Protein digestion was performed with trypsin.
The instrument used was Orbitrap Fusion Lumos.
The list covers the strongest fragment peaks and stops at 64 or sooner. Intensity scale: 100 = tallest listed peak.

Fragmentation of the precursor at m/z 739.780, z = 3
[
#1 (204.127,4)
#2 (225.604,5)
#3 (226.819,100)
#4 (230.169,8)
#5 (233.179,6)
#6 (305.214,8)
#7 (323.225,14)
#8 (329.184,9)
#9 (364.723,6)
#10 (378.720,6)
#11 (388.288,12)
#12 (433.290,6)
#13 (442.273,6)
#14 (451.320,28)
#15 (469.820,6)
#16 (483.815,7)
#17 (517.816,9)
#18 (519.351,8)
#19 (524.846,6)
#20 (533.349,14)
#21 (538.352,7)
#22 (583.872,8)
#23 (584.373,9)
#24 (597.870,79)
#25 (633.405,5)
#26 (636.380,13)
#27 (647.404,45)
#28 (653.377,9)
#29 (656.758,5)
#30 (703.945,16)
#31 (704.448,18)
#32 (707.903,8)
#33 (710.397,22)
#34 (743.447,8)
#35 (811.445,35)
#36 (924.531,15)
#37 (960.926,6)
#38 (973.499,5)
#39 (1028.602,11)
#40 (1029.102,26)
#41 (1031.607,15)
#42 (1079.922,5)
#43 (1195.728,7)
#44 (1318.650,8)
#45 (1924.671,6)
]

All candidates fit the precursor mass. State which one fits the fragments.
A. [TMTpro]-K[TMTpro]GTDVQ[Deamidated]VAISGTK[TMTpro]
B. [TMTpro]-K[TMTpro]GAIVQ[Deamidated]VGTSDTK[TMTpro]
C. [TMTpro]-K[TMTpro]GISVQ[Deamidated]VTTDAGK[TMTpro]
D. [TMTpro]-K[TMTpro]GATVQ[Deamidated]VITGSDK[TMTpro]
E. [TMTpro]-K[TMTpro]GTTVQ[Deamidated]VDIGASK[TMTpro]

Choice D, [TMTpro]-K[TMTpro]GATVQ[Deamidated]VITGSDK[TMTpro]. The number of matched b and y ions is 1 for A, 2 for B, 1 for C, 11 for D and 2 for E.

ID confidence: 99%
Peaks accounted for: 597.870: b(6)^2+ | 647.404: b(7)^2+ | 811.445: y(5) | 451.320: y(1) | 710.397: y(4) | 704.448: b(8)^2+ isotope | 703.945: b(8)^2+ | 924.531: y(6) | 533.349: b(5)^2+ | 653.377: y(3) | 329.184: GATV internal | 305.214: whole tag | 483.815: b(4)^2+ | 433.290: b(3)^2+